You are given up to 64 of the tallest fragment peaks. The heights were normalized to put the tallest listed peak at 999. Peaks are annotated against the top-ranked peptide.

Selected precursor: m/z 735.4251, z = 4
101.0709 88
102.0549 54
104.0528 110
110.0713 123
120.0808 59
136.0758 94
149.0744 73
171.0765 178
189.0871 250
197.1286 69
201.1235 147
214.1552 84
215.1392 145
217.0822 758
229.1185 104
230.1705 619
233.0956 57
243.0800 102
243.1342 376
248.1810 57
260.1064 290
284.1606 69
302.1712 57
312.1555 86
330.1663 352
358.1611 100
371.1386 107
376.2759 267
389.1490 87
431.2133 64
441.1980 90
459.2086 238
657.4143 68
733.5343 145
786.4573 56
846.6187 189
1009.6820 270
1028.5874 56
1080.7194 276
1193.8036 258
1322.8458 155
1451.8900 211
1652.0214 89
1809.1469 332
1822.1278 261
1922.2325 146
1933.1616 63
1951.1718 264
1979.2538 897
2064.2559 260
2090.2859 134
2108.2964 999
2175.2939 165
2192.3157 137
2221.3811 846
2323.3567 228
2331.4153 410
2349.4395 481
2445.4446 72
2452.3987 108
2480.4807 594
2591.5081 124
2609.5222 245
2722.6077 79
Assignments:
y1: 376.28
y2: 733.53
y3: 846.62
y4: 1009.68
y5: 1080.72
y6: 1193.80
y7: 1322.85
y8: 1451.89
y9: 1809.15
y10: 1922.23
y11: 1979.25
y12: 2108.30
y13: 2221.38
y14: 2349.44
y15: 2480.48
y16: 2609.52
y17: 2722.61
b2: 217.08
b3: 330.17
b4: 459.21
y12-H2O: 2090.29
y14-H2O: 2331.42
y16-H2O: 2591.51
b3-H2O: 312.16
b4-H2O: 441.20
a2: 189.09
a3: 302.17
a4: 431.21
int(DL-CO): 201.12
int(LE-CO): 215.14
int(DL): 229.12
int(LE): 243.13
int(MQ): 260.11
int(DLE): 358.16
int(EMQ-H2O): 371.14
int(EMQ): 389.15
int(EGLK(+229.16)): 657.41
imm Q: 101.07
imm E: 102.05
imm M: 104.05
imm Y: 136.08
intact tag: 230.17
Suggested sequence: TDLEMQIEGLK(+229.16)EELAYLK(+229.16)K(+229.16)
Match probability: 99%
Chemical formula: C124[13C]12H227N26[15N]3O39S; Monoisotopic mass: 2937.6705 Da; Precursor error: +0.3 ppm; Bond coverage: 17 of 18; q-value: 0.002; Observed mass: 2937.671 Da

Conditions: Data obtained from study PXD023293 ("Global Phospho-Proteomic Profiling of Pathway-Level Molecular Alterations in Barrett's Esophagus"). Species: Homo sapiens. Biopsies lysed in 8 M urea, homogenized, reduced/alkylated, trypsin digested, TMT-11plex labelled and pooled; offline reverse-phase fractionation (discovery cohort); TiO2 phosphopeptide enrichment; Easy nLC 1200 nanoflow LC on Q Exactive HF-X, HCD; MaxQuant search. Conditions of this sample: material: esophageal biopsy; multiplexed: Barrett's esophagus, paired adjacent normal and non-Barrett's control biopsies. Protein digestion was performed with trypsin. Source instrument: Q Exactive HF-X. Processing: isotope clusters collapsed and converted to charge 1; other peaks left as measured.